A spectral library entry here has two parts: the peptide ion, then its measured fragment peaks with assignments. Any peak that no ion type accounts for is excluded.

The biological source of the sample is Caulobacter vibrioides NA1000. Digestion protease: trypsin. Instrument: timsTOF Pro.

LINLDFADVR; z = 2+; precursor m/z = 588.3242
mz[227.18]=7 (b2)
mz[263.10]=3 (int(DF))
mz[274.19]=45 (y2)
mz[341.22]=16 (b3)
mz[343.16]=10 (int(NLD))
mz[389.21]=12 (y3)
mz[418.22]=3 (y7++)
mz[436.29]=2 (b4-H2O)
mz[443.23]=2 (y4-NH3)
mz[460.26]=10 (y4)
mz[531.79]=3 (y9++)
mz[569.33]=5 (b5)
mz[607.32]=66 (y5)
mz[704.33]=3 (y6-H2O)
mz[705.32]=5 (y6-NH3)
mz[722.35]=61 (y6)
mz[835.43]=51 (y7)
mz[932.45]=6 (y8-NH3)
mz[949.47]=100 (y8)
Reliability: secure, 99%

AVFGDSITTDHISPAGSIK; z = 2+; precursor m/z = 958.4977
mz[320.12]=2 (int(FGD))
mz[404.25]=1 (y4)
mz[490.23]=1 (b5)
mz[559.25]=1 (b6-H2O)
mz[572.34]=6 (y6)
mz[577.26]=2 (b6)
mz[659.37]=8 (y7)
mz[672.33]=1 (b7-H2O)
mz[690.35]=1 (b7)
mz[772.46]=2 (y8)
mz[799.90]=1 (y16++)
mz[909.52]=2 (y9)
mz[922.97]=1 (y18++)
mz[1024.54]=2 (y10)
mz[1125.59]=2 (y11)
mz[1226.63]=4 (y12)
mz[1257.62]=1 (b12)
mz[1426.76]=3 (y14)
mz[1745.87]=10 (y17)
mz[1915.98]=100 (precursor)
Reliability: probable, 90%